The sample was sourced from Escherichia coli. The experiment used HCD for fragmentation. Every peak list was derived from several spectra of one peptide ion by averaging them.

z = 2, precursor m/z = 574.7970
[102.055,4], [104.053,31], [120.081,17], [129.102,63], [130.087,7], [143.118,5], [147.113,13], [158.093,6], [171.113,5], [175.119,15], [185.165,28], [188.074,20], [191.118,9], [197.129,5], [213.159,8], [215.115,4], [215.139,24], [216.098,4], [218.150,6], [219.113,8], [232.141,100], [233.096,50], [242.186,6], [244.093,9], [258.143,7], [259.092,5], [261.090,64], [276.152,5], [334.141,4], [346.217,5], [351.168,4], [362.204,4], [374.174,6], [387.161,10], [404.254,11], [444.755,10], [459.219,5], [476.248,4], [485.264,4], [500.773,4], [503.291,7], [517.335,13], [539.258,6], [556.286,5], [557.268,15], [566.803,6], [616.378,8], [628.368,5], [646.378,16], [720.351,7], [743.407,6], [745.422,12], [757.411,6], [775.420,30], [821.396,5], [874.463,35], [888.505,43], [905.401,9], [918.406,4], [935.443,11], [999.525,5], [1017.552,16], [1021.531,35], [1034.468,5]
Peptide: MEIEELKEK
Conf.: firm, 99%
Modifications: none; Elemental formula: C49H85N11O18S; Monoisotopic mass: 1147.5795 Da; Intensity explained: 45%; Backbone bonds with an ion: 8 of 8; Order not shown by the fragments: none
Peak assignments: 147.113 y(1), 276.152 y(2), 404.254 y(3), 517.335 y(4), 646.378 y(5), 775.420 y(6), 888.505 y(7), 444.755 y(7)^2, 1017.552 y(8), 261.090 b(2), 374.174 b(3), 129.102 y(1)-H2O, 130.087 y(1)-NH3, 258.143 y(2)-H2O, 628.368 y(5)-H2O, 757.411 y(6)-H2O, 233.096 a(2), 485.264 int. IEEL, 102.055 Imm-E, 104.053 Imm-M